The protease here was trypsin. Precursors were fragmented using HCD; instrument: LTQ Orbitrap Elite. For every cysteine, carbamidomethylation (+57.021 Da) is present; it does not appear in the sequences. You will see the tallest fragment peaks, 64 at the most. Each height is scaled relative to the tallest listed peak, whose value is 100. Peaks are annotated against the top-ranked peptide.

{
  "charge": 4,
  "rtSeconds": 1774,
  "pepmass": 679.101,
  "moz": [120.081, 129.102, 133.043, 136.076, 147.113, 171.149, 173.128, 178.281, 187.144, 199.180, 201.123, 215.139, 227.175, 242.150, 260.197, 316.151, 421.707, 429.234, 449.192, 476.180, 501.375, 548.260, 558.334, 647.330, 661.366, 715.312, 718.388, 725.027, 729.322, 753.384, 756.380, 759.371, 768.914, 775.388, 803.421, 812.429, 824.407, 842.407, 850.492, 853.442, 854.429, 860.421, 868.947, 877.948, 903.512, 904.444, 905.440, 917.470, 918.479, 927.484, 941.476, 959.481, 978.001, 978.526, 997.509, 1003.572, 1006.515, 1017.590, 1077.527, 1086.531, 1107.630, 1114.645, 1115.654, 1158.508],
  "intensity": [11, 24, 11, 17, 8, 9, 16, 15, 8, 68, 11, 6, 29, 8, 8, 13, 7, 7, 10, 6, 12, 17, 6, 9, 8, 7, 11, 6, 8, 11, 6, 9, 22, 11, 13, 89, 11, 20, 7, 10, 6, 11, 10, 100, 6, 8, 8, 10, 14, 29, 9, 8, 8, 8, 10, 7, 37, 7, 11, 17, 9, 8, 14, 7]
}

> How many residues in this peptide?
24 amino acid residues.

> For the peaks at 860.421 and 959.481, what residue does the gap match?
The observed gap, 99.060, agrees with the residue mass of valine (V), 99.068.

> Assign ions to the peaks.
imm. F = 120.081, y1-18 = 129.102, imm. C(cam) = 133.043, y1 = 147.113, internal LS-28 = 173.128, y3^2 = 187.144, a2 = 199.180, internal LS = 201.123, b2 = 227.175, y2 = 260.197, internal LSD = 316.151, b4 = 429.234, internal SDLC = 476.180, y4 = 501.375, y11^2 = 661.366, y12^2 = 718.388, b7 = 759.371, y13^2 = 768.914, y14-18^2 = 803.421, y14^2 = 812.429, b8-18 = 842.407, y7 = 850.492, b8 = 860.421, y15-18^2 = 868.947, y15^2 = 877.948, y16-18^2 = 918.479, y16^2 = 927.484, b9-18 = 941.476, b9 = 959.481, y17^2 = 978.001, y18-18^2 = 997.509, y18^2 = 1006.515, y19-18^2 = 1077.527, y19^2 = 1086.531, y9 = 1107.630

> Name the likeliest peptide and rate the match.
- LLSDLCGTVMSTNDVEKSFDKLLK, probability 99%

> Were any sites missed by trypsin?
The enzyme failed to cut after K17 and K21, giving a count of 2.

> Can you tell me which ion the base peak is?
That's y15^2 at m/z 877.948, in other words the last 15 residues (MSTNDVEKSFDKLLK), charge 2+.

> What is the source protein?
Programmed cell death protein 4 (Pdcd4, Q61823), residues 222 to 245.